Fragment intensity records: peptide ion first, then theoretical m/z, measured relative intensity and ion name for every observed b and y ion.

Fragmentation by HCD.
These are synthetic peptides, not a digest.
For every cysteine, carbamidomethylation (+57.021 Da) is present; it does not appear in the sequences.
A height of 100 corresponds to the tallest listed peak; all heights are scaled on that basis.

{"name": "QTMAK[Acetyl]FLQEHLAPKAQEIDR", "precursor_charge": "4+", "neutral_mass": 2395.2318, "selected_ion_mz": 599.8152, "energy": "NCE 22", "peakList": [[175.119, 2, "y(1)"], [202.119, 3, "y(3)^2"], [230.114, 9, "b(2)"], [361.154, 1, "b(3)"], [366.188, 1, "y(6)^2"], [432.191, 8, "b(4)"], [469.584, 2, "y(12)^3"], [478.762, 3, "y(8)^2"], [512.271, 11, "y(13)^3"], [514.280, 4, "y(9)^2"], [532.273, 1, "y(4)"], [549.965, 19, "y(14)^3"], [570.822, 2, "y(10)^2"], [598.988, 100, "y(15)^3"], [639.352, 1, "y(11)^2"], [655.690, 39, "y(16)^3"], [679.369, 32, "y(17)^3"], [703.873, 4, "y(12)^2"], [723.049, 31, "y(18)^3"], [741.381, 1, "b(19)^3"], [756.732, 4, "y(19)^3"], [767.902, 4, "y(13)^2"], [769.395, 1, "b(13)^2"], [824.444, 4, "y(14)^2"], [897.979, 2, "y(15)^2"], [956.516, 1, "y(8)"]]}

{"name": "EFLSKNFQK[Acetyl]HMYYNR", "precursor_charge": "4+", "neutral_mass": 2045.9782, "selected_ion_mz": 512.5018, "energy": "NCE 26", "peakList": [[277.118, 2, "b(2)"], [289.162, 1, "y(2)"], [443.545, 3, "y(9)^3"], [452.225, 4, "y(3)"], [524.258, 14, "y(11)^3"], [527.250, 10, "y(7)^2"], [553.268, 100, "y(12)^3"], [590.963, 49, "y(13)^3"], [615.289, 5, "y(4)"], [639.986, 4, "y(14)^3"], [664.814, 4, "y(9)^2"], [721.835, 15, "y(10)^2"], [746.329, 5, "y(5)"], [785.883, 1, "y(11)^2"], [829.399, 4, "y(12)^2"]]}

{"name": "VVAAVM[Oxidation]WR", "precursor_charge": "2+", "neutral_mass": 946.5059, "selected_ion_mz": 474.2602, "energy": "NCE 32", "peakList": [[175.119, 32, "y(1)"], [199.144, 43, "b(2)"], [270.181, 11, "b(3)"], [361.198, 6, "y(2)"], [508.234, 12, "y(3)"], [607.302, 17, "y(4)"], [678.339, 22, "y(5)"], [749.376, 100, "y(6)"], [848.445, 11, "y(7)"]]}

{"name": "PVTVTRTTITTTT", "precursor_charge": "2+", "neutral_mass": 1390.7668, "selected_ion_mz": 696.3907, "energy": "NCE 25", "peakList": [[120.066, 7, "y(1)"], [197.128, 73, "b(2)"], [221.113, 87, "y(2)"], [298.176, 33, "b(3)"], [322.161, 33, "y(3)"], [397.245, 13, "b(4)"], [423.209, 33, "y(4)"], [485.290, 13, "b(9)^2"], [535.814, 40, "b(10)^2"], [586.338, 33, "b(11)^2"], [636.862, 47, "b(12)^2"], [654.393, 13, "b(6)"], [755.441, 13, "b(7)"], [856.489, 27, "b(8)"], [894.489, 7, "y(8)"], [969.573, 87, "b(9)"], [995.537, 27, "y(9)"], [1070.620, 67, "b(10)"], [1171.668, 60, "b(11)"], [1195.653, 100, "y(11)"], [1294.721, 7, "y(12)"]]}

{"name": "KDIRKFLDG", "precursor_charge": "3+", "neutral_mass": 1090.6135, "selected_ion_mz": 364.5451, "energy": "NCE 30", "peakList": [[191.066, 100, "y(2)"], [244.129, 14, "b(2)"], [257.161, 7, "b(4)^2"], [321.208, 6, "b(5)^2"], [394.742, 20, "b(6)^2"], [424.753, 100, "y(7)^2"], [451.285, 18, "b(7)^2"], [482.267, 87, "y(8)^2"], [508.798, 7, "b(8)^2"], [513.314, 33, "b(4)"], [735.415, 6, "y(6)"], [788.478, 5, "b(6)"]]}

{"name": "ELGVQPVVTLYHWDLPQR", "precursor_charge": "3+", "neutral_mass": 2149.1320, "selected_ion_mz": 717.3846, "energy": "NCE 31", "peakList": [[175.119, 28, "y(1)"], [243.134, 39, "b(2)"], [300.155, 33, "b(3)"], [399.224, 9, "b(4)"], [400.230, 34, "y(3)"], [476.243, 10, "y(7)^2"], [513.314, 72, "y(4)"], [557.775, 8, "y(8)^2"], [614.317, 13, "y(9)^2"], [628.341, 24, "y(5)"], [664.841, 31, "y(10)^2"], [714.375, 31, "y(11)^2"], [763.909, 12, "y(12)^2"], [812.436, 100, "y(13)^2"], [814.421, 44, "y(6)"], [951.480, 51, "y(7)"], [954.510, 11, "y(16)^2"], [1114.543, 51, "y(8)"], [1227.627, 18, "y(9)"], [1328.675, 30, "y(10)"], [1427.743, 16, "y(11)"], [1623.864, 8, "y(13)"]]}

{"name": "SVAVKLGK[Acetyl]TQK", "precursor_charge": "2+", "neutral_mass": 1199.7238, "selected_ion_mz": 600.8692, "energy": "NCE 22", "peakList": [[147.113, 11, "y(1)"], [187.108, 21, "b(2)"], [258.145, 54, "b(3)"], [357.213, 47, "b(4)"], [376.219, 8, "y(3)"], [422.766, 9, "y(7)^2"], [472.300, 33, "y(8)^2"], [507.819, 100, "y(9)^2"], [598.392, 38, "b(6)"], [603.346, 65, "y(5)"], [716.430, 63, "y(6)"], [825.519, 13, "b(8)"], [844.525, 53, "y(7)"], [943.594, 8, "y(8)"], [1014.631, 30, "y(9)"], [1054.625, 7, "b(10)"]]}

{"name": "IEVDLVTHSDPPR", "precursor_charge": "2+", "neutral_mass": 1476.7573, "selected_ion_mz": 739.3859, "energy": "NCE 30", "peakList": [[175.119, 14, "y(1)"], [243.134, 22, "b(2)"], [272.172, 2, "y(2)"], [342.202, 5, "b(3)"], [369.224, 100, "y(3)"], [457.229, 12, "b(4)"], [570.313, 5, "b(5)"], [571.283, 5, "y(5)"], [618.323, 7, "y(11)^2"], [682.844, 6, "y(12)^2"], [708.342, 8, "y(6)"], [809.390, 22, "y(7)"], [907.488, 2, "b(8)"], [908.458, 9, "y(8)"], [1021.543, 5, "y(9)"], [1109.547, 27, "b(10)"], [1136.569, 9, "y(10)"], [1235.638, 9, "y(11)"]]}

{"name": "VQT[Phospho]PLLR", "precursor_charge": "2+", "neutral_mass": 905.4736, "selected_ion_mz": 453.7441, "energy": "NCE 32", "peakList": [[175.119, 26, "y(1)"], [228.134, 23, "b(2)"], [249.674, 12, "y(4)^2"], [288.203, 12, "y(2)"], [401.287, 13, "y(3)"], [404.210, 5, "y(6)^2"], [409.148, 3, "b(3)"], [498.340, 100, "y(4)"], [679.354, 2, "y(5)"], [807.412, 2, "y(6)"]]}